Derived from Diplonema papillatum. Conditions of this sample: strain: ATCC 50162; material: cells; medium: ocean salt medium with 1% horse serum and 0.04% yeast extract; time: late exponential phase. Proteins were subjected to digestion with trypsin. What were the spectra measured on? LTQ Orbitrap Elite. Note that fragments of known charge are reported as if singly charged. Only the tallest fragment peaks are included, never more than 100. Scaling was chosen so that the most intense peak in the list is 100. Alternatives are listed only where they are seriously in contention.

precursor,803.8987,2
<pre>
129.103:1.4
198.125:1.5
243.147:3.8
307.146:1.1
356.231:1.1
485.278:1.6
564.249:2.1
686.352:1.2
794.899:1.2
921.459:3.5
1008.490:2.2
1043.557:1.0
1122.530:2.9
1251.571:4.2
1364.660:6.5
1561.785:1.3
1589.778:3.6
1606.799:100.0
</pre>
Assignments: 1606.80 prec+, 1364.66 y11+, 1251.57 y10+, 243.15 b2+, 921.46 y7+, 1122.53 y9+, 1008.49 y8+, 564.25 y4+, 485.28 b4+, 129.10 y1-H2O+, 794.90 prec-H2O++, 686.35 b6+, 356.23 b3+, 307.15 y2+, 1043.56 b9+
Candidate: (cam)-GKLENSPFIEQC(cam)K [tentative]; GK(cam)LENSPFIEQC(cam)K [doubtful]
Localization is not certain.
Precursor neutral mass: 1605.783 Da